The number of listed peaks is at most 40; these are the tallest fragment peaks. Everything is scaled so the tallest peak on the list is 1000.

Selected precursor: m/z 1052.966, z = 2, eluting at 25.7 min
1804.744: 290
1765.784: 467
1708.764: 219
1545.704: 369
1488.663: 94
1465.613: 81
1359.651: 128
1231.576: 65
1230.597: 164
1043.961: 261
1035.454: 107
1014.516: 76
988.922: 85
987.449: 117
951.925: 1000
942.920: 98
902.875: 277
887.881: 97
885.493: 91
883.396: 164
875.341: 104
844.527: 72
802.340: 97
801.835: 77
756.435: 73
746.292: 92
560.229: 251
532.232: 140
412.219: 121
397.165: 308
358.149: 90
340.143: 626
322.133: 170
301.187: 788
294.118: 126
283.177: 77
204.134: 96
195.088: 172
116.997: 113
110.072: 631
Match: MAHGYGEESEEERGLEPGK, 0.99
Theoretical neutral mass: 2103.9167 Da
Intensity explained: 85%
Cleavages seen: 11 of 18
Taxon: Homo sapiens
Residues whose order the peaks leave open: G6-E7, S9-E10, R13-E16, G18-K19
Peak assignments: {"imm H": 110.072, "int(HG)": 195.088, "y2": 204.134, "y3-H2O": 283.177, "y3": 301.187, "b3-H2O": 322.133, "b3": 340.143, "int(HGY)": 358.149, "b4": 397.165, "y4-H2O": 412.219, "a5": 532.232, "b5": 560.229, "b7": 746.292, "y7": 756.435, "b8": 875.341, "y16^2": 883.396, "b16^2": 902.875, "y17-H2O^2": 942.920, "y17^2": 951.925, "y18^2": 987.449, "y9": 1014.516, "prec-H2O^2": 1043.961, "y11": 1230.597, "y14": 1545.704, "y15": 1708.764, "y16": 1765.784, "b16": 1804.744}

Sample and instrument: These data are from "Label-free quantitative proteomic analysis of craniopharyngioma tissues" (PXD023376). Organism(s): Homo sapiens. Sample details: material: tumor tissue; clinical group: adamantinomatous craniopharyngioma. Enzyme used for proteolysis: trypsin. Which instrument and fragmentation? Q Exactive Plus and HCD.